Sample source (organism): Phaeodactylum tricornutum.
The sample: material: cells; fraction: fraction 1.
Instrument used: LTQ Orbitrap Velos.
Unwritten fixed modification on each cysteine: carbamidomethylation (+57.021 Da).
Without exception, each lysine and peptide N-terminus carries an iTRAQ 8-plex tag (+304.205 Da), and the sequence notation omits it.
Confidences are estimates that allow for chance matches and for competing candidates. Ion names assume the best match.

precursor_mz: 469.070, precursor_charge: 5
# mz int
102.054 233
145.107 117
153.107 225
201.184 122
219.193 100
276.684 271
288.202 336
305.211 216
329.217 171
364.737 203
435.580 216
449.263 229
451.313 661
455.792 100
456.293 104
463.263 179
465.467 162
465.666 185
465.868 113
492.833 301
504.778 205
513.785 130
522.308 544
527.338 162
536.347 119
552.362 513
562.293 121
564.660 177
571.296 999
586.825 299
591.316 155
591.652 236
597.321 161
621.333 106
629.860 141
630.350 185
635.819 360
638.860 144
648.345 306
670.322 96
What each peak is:
m/z 571.30: b7++
m/z 451.31: y1+
m/z 522.31: b7-H3PO4++
m/z 552.36: y2+
m/z 635.82: b8++
m/z 492.83: y3++
m/z 586.83: b8-H3PO4++
m/z 276.68: y2++
m/z 102.05: E immonium
m/z 305.21: tag ion
m/z 504.78: b6-H2O++
m/z 364.74: b4-H3PO4++
m/z 630.35: b9-H3PO4++
m/z 465.67: precursor-NH3^5
m/z 463.26: b5++
m/z 329.22: b3-H3PO4++
m/z 527.34: y4-H2O++
m/z 465.47: precursor-H2O^5
m/z 597.32: b10+++
m/z 513.79: b6++
m/z 562.29: b7-H2O++
m/z 536.35: y4++
m/z 465.87: precursor-NH3^5 isotope
m/z 670.32: b9-H2O++
Call: RLT[Phospho]AVTDESKTK (confident)
Modified residues: phosphorylation on T3
Formula: C77[13C]21H174N26[15N]3O33P
Monoisotopic mass: 2340.3182 Da
Bonds covered: 7 of 11
Measured neutral mass: 2340.314 Da
Residues whose order the peaks leave open: R1-V5